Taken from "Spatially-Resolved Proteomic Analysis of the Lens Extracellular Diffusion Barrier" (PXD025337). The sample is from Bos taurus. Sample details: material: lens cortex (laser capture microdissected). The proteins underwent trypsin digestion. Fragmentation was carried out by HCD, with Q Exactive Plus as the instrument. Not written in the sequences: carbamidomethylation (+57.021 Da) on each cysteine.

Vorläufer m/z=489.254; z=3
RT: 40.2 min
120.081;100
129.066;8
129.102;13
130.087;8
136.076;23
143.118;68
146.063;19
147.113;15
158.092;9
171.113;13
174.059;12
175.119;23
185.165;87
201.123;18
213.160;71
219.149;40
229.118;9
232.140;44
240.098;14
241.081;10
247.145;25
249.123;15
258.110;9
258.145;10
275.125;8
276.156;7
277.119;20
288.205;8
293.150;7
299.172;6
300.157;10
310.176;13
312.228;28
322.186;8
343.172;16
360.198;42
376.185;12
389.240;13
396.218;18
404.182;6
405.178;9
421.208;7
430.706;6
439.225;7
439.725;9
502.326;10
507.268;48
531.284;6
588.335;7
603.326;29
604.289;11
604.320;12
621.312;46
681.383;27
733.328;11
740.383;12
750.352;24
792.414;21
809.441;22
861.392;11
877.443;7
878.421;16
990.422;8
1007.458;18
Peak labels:
  175.119 y1
  232.140 y2
  360.198 y3
  507.268 y4
  621.312 y5
  750.352 y6
  1007.458 y8
  213.160 b2
  312.228 b3
  588.335 b5
  158.092 y1-NH3
  343.172 y3-NH3
  604.289 y5-NH3
  733.328 y6-NH3
  861.392 y7-NH3
  430.706 y7-H2O++
  990.422 y8-NH3
  185.165 a2
  219.149 int VF-CO
  240.098 int EQ-H2O
  247.145 int VF
  249.123 int FE-CO
  258.110 int EQ
  277.119 int FE
  376.185 int VFE
  405.178 int FEQ
  120.081 F immonium
Possible identities:
1. LVVFEQENFQGR	99%
Matched intensity: 59%; Bonds covered: 10 of 11; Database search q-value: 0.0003; Source protein: Beta-crystallin B1 (CRYBB1, P07318); Residues: 62-73; Protein's organism: Bos taurus; Neutral mass: 1464.740 Da